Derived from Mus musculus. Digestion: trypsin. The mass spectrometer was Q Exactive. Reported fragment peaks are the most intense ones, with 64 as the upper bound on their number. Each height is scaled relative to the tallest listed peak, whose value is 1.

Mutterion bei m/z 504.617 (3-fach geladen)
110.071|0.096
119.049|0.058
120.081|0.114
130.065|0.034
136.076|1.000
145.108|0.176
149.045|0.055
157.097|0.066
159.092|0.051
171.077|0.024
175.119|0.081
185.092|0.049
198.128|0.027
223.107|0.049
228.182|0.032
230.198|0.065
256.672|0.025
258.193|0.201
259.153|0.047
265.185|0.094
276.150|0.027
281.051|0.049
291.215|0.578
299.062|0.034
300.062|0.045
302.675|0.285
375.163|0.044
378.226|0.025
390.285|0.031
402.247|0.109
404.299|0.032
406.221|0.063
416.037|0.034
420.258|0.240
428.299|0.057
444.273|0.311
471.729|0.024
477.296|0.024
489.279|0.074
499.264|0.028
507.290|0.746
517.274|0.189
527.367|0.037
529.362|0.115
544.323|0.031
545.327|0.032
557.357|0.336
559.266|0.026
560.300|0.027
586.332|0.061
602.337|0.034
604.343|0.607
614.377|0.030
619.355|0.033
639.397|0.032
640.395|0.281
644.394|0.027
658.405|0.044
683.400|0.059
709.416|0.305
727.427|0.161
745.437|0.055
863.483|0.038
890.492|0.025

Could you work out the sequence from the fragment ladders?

The uncharged mass of the precursor at m/z 504.617 (3+) is 1510.829 Da.

y ladder, read from the C-terminal end, beginning with water plus a proton (19.018):
y1 291.215: +272.197 = K(+144.10)
y2 420.258: +129.043 = E
y3 507.290: +87.032 = S
y4 604.343: +97.053 = P
From the last y ion to the whole peptide (MH+): 907.49 = residues not identified by this step

b series, N-terminal end first, starting from the mass of a proton (1.007):
b1 258.193: +257.186 = L/I with the terminal +144.10
b2 444.273: +186.080 = W
b3 557.357: +113.084 = L/I
b4 658.405: +101.048 = T
b5 745.437: +87.032 = S

Across the two ladders, b 745.437 to the complement of y 604.343: 163.06 = Y

Result: (itraq4)-LWLTSYPSEK(itraq4), 1510.828 Da (calculated). The mass differences alone cannot distinguish L from I.

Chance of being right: 0.99
Labelled peaks: {"136.076": "imm Y", "507.290": "y3", "604.343": "y4", "291.215": "y1", "557.357": "b3", "444.273": "b2", "302.675": "y4^2", "640.395": "b4-18", "420.258": "y2", "258.193": "b1", "145.108": "cleaved tag", "727.427": "b5-18", "529.362": "a3", "402.247": "y2-18", "489.279": "y3-18", "157.097": "internal-PS-28", "230.198": "a1", "586.332": "y4-18", "745.437": "b5", "159.092": "imm W", "185.092": "internal-PS", "658.405": "b4", "890.492": "b6-18"}